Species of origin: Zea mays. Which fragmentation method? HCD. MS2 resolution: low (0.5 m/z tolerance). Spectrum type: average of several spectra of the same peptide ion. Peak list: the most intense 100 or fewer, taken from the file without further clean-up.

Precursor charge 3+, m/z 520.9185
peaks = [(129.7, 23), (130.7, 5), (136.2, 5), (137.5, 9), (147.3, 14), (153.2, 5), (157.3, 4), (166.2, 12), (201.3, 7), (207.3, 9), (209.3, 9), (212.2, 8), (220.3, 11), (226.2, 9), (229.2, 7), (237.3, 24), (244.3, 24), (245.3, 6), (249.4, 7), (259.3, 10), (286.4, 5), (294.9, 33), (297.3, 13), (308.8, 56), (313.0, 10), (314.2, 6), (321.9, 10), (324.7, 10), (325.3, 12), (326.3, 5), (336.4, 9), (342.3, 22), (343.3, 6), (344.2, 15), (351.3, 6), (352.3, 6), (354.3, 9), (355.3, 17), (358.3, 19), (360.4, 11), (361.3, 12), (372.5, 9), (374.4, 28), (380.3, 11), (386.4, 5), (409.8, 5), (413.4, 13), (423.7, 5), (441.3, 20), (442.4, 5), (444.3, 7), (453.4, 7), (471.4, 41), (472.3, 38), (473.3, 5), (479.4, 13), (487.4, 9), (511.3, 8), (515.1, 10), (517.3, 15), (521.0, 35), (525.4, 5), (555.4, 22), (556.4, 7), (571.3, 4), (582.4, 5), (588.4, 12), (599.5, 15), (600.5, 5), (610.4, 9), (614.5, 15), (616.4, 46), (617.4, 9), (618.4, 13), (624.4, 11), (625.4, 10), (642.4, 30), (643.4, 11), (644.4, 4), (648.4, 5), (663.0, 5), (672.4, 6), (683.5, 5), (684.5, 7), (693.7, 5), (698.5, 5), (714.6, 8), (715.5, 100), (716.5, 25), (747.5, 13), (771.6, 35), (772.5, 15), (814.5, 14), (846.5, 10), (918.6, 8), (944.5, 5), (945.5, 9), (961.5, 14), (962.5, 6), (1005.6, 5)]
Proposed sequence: VHNAGHMVPMDQPK
Confidence: almost certain, 99%
Alternative assignments: n/a
Mods: none | Molecular formula: C66H105N21O19S2 | Theoretical neutral mass: 1559.7337 Da | Backbone bonds with an ion: 11 of 13 | Residues whose order the peaks leave open: V1-H2, A4-G5
Peak annotations:
ion	m/z
y6	715.5
b6^2	308.8
b6	616.4
b7^2	374.4
y6 13C	716.5
y2	244.3
b2	237.3
y6^2	358.3
y3-NH3	355.3
y1	147.3
y7	814.5
b5	479.4
y5	618.4
b7	747.5
a6	588.4
prec-H2O^3	515.1
b8	846.5
y2-H2O	226.2
y3	372.5
y4	487.4
b6 13C	617.4
a2	209.3
y3-H2O	354.3
y8	945.5
b3	351.3
y12^2	663.0